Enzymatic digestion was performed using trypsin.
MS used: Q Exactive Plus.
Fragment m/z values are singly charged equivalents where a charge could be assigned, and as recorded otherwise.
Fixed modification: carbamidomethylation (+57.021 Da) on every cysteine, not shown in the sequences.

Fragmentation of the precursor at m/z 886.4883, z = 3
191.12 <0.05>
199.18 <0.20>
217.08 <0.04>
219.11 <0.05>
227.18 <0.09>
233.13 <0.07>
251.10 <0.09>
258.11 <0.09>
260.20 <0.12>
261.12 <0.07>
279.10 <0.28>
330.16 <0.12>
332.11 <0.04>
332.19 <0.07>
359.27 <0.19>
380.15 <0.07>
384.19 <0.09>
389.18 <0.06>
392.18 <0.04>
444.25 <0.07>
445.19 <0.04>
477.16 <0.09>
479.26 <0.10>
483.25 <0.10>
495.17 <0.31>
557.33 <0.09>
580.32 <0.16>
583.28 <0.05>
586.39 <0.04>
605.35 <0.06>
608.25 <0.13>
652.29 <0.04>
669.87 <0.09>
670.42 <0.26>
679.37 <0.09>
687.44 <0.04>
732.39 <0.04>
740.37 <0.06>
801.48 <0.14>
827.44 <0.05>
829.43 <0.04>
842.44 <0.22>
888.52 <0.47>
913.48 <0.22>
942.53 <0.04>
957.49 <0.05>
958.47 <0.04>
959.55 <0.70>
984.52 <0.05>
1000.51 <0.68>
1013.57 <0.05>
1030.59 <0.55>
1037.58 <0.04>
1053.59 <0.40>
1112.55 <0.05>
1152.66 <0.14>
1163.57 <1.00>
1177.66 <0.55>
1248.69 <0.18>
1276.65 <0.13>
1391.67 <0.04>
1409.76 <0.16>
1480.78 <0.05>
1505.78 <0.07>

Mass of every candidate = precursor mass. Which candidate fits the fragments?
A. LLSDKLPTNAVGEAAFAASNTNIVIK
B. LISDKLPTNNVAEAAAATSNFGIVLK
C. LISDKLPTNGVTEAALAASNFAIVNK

Answer: A (LLSDKLPTNAVGEAAFAASNTNIVIK).

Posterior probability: 99%
Ion assignments: {"y2": 260.20, "y3": 359.27, "y5": 586.39, "y6": 687.44, "y7": 801.48, "y8": 888.52, "y9": 959.55, "y10": 1030.59, "y11": 1177.66, "y12": 1248.69, "y15": 1505.78, "b2": 227.18, "b5": 557.33, "b6": 670.42, "b10": 1053.59, "b11": 1152.66, "b12++": 605.35, "b13++": 669.87, "b14": 1409.76, "y9-NH3": 942.53, "b15-NH3++": 732.39, "a2": 199.18, "int(AF-CO)": 191.12, "int(AF)": 219.11, "int(GEA)": 258.11, "int(PTNA)": 384.19, "int(LSDK)": 444.25, "int(PTNAV)": 483.25}